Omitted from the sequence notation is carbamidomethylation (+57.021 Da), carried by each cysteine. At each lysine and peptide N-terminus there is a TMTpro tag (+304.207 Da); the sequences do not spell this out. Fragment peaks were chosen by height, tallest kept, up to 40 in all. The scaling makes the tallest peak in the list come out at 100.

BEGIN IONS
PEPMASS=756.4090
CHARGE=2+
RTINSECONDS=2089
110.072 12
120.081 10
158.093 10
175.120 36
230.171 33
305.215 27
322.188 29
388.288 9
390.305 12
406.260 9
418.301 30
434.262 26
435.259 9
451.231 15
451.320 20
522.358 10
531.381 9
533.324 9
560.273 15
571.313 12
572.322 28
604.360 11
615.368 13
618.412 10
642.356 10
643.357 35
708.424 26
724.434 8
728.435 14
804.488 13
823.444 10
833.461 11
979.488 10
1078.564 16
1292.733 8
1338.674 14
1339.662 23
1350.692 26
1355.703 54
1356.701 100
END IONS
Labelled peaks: 175.120 (y1 +R), 322.188 (y2 +F), 451.231 (y3 +E), 979.488 (y8), 1078.564 (y9 +V), 434.262 (b1 +E), 533.324 (b2 +V), 604.360 (b3 +A), 833.461 (b5 +TQ), 158.093 (y1-NH3), 406.260 (a1), 120.081 (imm(F)), 305.215 (tag ion)
Best match: EVATQVEEFR
ID confidence: 0.99
PTMs: only the fixed ones
Calculated monoisotopic mass: 1510.7952 Da
Mass error: +5.4 ppm
Backbone bonds with an ion: 7 of 9
Measured neutral mass: 1510.803 Da
Residues whose order the peaks leave open: T4-Q5, V6-E7

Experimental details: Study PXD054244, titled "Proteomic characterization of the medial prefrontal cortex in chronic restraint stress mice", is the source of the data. Source species: Mus musculus. Sample conditions: material: medial prefrontal cortex. The digestion used trypsin. Instrument = Orbitrap Fusion Lumos.